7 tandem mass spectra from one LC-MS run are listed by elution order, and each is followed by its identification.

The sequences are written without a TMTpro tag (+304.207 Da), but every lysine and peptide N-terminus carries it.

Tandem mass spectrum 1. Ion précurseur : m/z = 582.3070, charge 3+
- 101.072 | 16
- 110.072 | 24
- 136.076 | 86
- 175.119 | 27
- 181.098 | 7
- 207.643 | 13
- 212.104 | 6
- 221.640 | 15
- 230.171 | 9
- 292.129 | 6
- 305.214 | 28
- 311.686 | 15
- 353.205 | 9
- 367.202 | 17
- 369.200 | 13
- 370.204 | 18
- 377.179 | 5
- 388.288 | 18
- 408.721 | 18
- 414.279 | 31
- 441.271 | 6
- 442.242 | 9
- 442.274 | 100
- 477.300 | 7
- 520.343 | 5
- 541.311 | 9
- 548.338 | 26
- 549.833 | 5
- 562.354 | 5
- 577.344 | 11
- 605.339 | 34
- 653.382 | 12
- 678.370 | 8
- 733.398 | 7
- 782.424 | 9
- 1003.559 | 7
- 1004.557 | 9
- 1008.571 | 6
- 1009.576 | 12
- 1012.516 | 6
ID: HYQTEEKSD
Confidence in the match: almost certain
Competing matches: none found
Molecular formula: C63[13C]14H119N15[15N]4O26; Explained intensity: 64%; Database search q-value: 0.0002; Neutral mass: 1743.899 Da
Ion assignments:
101.072: immonium Q
110.072: immonium H
136.076: immonium Y
221.640: b1++
292.129: internal YQ
305.214: tag ion
367.202: b3++
408.721: b4-H2O++
414.279: a1
442.274: b1
520.343: internal KS
562.354: internal EK
577.344: a2
605.339: b2
653.382: y3
733.398: b3
782.424: y4
1012.516: y6

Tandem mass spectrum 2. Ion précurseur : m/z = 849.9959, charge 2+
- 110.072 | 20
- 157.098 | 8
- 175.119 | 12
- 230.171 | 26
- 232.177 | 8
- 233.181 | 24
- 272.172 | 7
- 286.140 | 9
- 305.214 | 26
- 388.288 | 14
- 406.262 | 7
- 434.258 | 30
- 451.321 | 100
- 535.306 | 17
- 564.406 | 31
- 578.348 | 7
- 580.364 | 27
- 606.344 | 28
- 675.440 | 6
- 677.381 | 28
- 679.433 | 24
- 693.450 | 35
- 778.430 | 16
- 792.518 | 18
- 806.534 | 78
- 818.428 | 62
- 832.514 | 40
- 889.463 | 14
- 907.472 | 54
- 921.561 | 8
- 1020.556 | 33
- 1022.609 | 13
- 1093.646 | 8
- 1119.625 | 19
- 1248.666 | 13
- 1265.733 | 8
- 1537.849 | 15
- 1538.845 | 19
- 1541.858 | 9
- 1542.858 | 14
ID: ETAATEIVEK
Confidence in the match: almost certain
Competing matches: none found
Molecular formula: C62[13C]14H129N13[15N]4O25; Explained intensity: 53%; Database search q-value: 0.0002; Neutral mass: 1697.977 Da
Ion assignments:
305.214: tag ion
406.262: a1
434.258: b1
451.321: y1
535.306: b2
578.348: a3
580.364: y2
606.344: b3
677.381: b4
679.433: y3
778.430: b5
792.518: y4
889.463: b6-H2O
907.472: b6
921.561: y5
1020.556: b7
1022.609: y6
1093.646: y7
1119.625: b8
1248.666: b9
1265.733: y9

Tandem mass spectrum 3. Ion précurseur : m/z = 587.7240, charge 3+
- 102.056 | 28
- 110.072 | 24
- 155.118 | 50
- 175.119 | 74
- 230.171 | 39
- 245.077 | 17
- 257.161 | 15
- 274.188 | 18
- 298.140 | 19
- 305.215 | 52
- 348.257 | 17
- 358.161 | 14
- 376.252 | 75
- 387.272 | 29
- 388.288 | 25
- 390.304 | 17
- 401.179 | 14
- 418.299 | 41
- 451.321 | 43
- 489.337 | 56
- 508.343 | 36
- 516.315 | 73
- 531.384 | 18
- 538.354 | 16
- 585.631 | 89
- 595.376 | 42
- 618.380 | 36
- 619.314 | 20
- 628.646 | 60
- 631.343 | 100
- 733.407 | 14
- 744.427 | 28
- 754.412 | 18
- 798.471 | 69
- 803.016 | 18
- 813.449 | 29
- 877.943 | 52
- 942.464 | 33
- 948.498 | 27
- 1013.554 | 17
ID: IIKPYSK
Confidence in the match: highly likely
Competing matches: none found
Molecular formula: C65[13C]21H144N12[15N]6O19; Explained intensity: 17%; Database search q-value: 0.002; Neutral mass: 1760.150 Da
Ion assignments:
305.215: tag ion
390.304: a1
418.299: b1
451.321: y1
531.384: b2
538.354: y2
798.471: y4

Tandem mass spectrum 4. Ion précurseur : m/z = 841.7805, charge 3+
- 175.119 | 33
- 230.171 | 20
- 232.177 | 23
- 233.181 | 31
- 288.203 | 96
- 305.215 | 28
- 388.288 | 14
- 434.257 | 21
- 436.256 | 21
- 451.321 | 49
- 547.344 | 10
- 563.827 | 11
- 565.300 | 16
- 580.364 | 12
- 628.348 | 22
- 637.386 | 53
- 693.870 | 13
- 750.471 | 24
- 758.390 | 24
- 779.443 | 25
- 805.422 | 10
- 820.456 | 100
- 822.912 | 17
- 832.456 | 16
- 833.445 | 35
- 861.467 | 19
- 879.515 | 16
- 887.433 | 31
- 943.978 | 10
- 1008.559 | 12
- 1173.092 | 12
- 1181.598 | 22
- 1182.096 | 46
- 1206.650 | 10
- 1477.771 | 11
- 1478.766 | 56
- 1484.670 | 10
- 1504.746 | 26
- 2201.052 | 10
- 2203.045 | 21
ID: MEKEEMEEELGEK
Confidence in the match: almost certain
Competing matches: none found
Molecular formula: C89[13C]21H182N18[15N]6O37S2; Explained intensity: 35%; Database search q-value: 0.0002; Neutral mass: 2522.320 Da
Ion assignments:
305.215: tag ion
436.256: b1
451.321: y1
563.827: b4++
565.300: b2
580.364: y2
628.348: b5++
637.386: y3
693.870: b6++
750.471: y4
758.390: b7++
822.912: b8++
879.515: y5
887.433: b9++
943.978: b10++
1008.559: y6

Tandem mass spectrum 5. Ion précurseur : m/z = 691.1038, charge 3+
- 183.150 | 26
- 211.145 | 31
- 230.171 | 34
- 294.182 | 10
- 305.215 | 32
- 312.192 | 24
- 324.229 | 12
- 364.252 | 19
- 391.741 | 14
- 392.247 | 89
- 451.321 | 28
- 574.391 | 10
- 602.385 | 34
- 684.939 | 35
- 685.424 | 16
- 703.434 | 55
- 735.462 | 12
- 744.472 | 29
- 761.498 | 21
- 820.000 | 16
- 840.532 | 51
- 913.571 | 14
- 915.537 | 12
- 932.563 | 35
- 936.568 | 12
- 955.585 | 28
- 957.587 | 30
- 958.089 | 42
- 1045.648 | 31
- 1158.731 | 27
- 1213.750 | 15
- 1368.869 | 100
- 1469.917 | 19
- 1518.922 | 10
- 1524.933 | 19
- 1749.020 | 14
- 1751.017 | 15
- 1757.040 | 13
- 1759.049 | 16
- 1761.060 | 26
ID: SPLTPILLGNPGRK
Confidence in the match: almost certain
Competing matches: none found
Molecular formula: C82[13C]14H165N21[15N]4O24; Explained intensity: 72%; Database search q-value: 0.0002; Neutral mass: 2070.290 Da
Ion assignments:
183.150: internal PL-CO
211.145: internal PL
294.182: internal PLT-H2O
305.215: tag ion
312.192: internal PLT
324.229: internal PIL
364.252: a1
392.247: b1
451.321: y1
574.391: a3
602.385: b3
684.939: y10++
685.424: prec-NH3+++
703.434: b4
735.462: y11++
744.472: y4-NH3
761.498: y4
840.532: y13++
913.571: b6
915.537: y6-NH3
932.563: y6
1045.648: y7
1158.731: y8
1368.869: y10
1469.917: y11

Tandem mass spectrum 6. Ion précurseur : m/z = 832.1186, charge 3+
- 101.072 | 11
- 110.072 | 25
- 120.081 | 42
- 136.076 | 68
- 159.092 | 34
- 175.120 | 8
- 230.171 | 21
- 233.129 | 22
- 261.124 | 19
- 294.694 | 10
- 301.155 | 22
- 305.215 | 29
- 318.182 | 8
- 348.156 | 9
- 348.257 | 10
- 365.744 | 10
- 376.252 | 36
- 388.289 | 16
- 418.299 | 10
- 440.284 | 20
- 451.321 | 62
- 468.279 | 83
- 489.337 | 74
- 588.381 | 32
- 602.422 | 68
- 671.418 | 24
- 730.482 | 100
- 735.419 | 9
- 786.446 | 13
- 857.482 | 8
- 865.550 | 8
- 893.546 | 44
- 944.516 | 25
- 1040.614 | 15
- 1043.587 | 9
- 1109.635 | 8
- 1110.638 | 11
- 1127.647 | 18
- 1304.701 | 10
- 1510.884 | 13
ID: ALIQYFSPYVSADM[Oxidation]HK
Confidence in the match: almost certain
Competing matches: none found
Molecular formula: C103[13C]14H178N22[15N]4O31S; Explained intensity: 76%; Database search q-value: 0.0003; Neutral mass: 2493.334 Da
Ion assignments:
101.072: immonium Q
110.072: immonium H
120.081: immonium F
136.076: immonium Y
233.129: internal PY-CO
261.124: internal PY
294.694: y2++
305.215: tag ion
348.156: internal SPY
348.257: a1
376.252: b1
451.321: y1
489.337: b2
588.381: y2
602.422: b3
671.418: y3-CH4SO
730.482: b4
735.419: y3
786.446: y4-CH4SO
857.482: y5-CH4SO
865.550: a5
893.546: b5
944.516: y6-CH4SO
1040.614: b6
1043.587: y7-CH4SO
1109.635: b7-H2O
1110.638: b7-H2O iso1
1127.647: b7

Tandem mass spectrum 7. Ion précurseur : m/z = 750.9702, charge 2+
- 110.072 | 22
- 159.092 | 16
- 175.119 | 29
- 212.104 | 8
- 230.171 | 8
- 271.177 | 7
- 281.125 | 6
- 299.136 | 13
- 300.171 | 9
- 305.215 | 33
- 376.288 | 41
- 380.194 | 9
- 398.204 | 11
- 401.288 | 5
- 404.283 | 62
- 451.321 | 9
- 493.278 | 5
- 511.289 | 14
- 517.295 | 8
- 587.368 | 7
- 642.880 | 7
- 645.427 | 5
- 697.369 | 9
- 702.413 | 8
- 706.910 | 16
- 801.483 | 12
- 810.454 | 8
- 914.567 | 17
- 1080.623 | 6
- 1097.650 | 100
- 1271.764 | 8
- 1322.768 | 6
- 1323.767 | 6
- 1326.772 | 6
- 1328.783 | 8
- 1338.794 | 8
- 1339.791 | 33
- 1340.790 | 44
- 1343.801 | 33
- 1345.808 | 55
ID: VPNSVLWLLR
Confidence in the match: almost certain
Competing matches: none found
Molecular formula: C65[13C]7H118N16[15N]2O16; Explained intensity: 58%; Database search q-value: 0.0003; Neutral mass: 1499.926 Da
Ion assignments:
159.092: immonium W
175.119: y1
212.104: internal PN
271.177: y2-NH3
281.125: internal PNS-H2O
299.136: internal PNS
300.171: internal LW
305.215: tag ion
376.288: a1
398.204: internal PNSV
401.288: y3
404.283: b1
511.289: internal PNSVL
587.368: y4
697.369: internal PNSVLW
702.413: b4
801.483: b5
914.567: b6
1080.623: y9-NH3
1097.650: y9

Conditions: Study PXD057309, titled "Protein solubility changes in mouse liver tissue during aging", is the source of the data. Species: Mus musculus. The study examines how protein solubility changes in mouse liver with age, profiling soluble and insoluble (insolubilome) protein fractions. Liver tissue fractions from mice of different ages were TMT 18-plex labelled, pooled and fractionated, so each run holds all conditions. enzyme=trypsin. Precursors were fragmented using HCD; instrument: Orbitrap Exploris 480.